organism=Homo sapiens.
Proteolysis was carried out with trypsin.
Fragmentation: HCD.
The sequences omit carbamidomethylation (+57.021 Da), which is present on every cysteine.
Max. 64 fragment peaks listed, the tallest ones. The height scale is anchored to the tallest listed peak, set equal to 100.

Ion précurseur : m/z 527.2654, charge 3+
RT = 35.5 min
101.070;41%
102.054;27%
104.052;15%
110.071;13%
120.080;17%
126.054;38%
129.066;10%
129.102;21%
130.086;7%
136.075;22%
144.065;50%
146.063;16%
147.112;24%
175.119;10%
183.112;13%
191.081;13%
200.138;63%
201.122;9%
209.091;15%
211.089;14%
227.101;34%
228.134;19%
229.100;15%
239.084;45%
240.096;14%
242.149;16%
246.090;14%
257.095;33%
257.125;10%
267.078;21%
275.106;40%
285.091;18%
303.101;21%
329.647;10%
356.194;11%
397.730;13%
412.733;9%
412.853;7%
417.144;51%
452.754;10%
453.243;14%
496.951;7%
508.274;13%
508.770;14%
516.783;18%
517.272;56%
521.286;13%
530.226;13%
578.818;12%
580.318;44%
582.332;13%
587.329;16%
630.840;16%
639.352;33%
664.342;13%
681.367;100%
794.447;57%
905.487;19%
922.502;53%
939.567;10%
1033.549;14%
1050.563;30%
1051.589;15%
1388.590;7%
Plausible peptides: {"(ac)-EMNIQQLTNYRK": "near certain"}
PTMs: acetylation on the N-terminus | Elemental formula: C67H110N20O22S | Calculated monoisotopic mass: 1578.7824 Da | Backbone bonds with an ion: 8 of 11 | Neutral mass: 1578.774 Da
Assigned peaks:
101.070;41% immonium Q
102.054;27% immonium E
104.052;15% immonium M
110.071;13% none
120.080;17% none
126.054;38% none
129.066;10% none
129.102;21% y1-H2O
130.086;7% y1-NH3
136.075;22% immonium Y
144.065;50% a1
146.063;16% none
147.112;24% y1
175.119;10% none
183.112;13% none
191.081;13% none
200.138;63% internal-NI-CO
201.122;9% none
209.091;15% none
211.089;14% none
227.101;34% none
228.134;19% internal-NI
229.100;15% none
239.084;45% none
240.096;14% none
242.149;16% internal-IQ
246.090;14% internal-MN
257.095;33% none
257.125;10% internal-QQ
267.078;21% none
275.106;40% a2
285.091;18% b2-H2O
303.101;21% b2
329.647;10% none
356.194;11% internal-NIQ
397.730;13% y6++
412.733;9% none
412.853;7% none
417.144;51% b3
452.754;10% y7-H2O++
453.243;14% y7-NH3++
496.951;7% none
508.274;13% none
508.770;14% none
516.783;18% y8-H2O++
517.272;56% y8-NH3++
521.286;13% none
530.226;13% b4
578.818;12% none
580.318;44% y4
582.332;13% y9++
587.329;16% none
630.840;16% y10-NH3++
639.352;33% y10++
664.342;13% y5-NH3
681.367;100% y5
794.447;57% y6
905.487;19% y7-NH3
922.502;53% y7
939.567;10% none
1033.549;14% y8-NH3
1050.563;30% y8
1051.589;15% none
1388.590;7% none